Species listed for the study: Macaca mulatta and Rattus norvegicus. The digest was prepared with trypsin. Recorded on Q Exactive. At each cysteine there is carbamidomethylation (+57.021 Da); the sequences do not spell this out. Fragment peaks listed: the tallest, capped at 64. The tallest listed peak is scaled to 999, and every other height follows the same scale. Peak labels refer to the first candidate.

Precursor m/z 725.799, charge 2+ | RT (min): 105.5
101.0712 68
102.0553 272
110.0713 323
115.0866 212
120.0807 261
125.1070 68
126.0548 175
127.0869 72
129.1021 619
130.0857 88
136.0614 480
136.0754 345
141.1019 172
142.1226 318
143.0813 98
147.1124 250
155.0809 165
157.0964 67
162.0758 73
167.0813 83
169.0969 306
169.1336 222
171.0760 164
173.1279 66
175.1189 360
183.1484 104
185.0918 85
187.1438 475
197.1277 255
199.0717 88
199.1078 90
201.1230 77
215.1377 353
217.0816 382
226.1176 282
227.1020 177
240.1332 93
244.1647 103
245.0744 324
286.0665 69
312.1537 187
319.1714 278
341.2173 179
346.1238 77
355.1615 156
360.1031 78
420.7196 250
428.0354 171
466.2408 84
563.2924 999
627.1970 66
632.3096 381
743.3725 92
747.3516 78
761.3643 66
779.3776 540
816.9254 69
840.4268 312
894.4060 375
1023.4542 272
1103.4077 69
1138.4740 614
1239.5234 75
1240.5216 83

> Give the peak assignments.
mz,ion
175.1189,y1 +R
319.1714,y3 +GS
466.2408,y4 +F
563.2924,y5 +P
215.1377,b2 +LT
632.3096,y6-98
779.3776,y7-98
894.4060,y8-98
1023.4542,y9-98
1103.4077,y9-18
1138.4740,y10-98
1239.5234,y11-98
197.1277,b2-18
312.1537,b3-18
187.1438,a2
199.0717,internal-TD-18
217.0816,internal-TD
245.0744,internal-DE
346.1238,internal-TDE
360.1031,internal-DED
102.0553,E immonium
120.0807,F immonium
1240.5216,y11-98+i

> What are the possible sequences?
LTDEDFS(ph)PFGSR
Certainty: 99%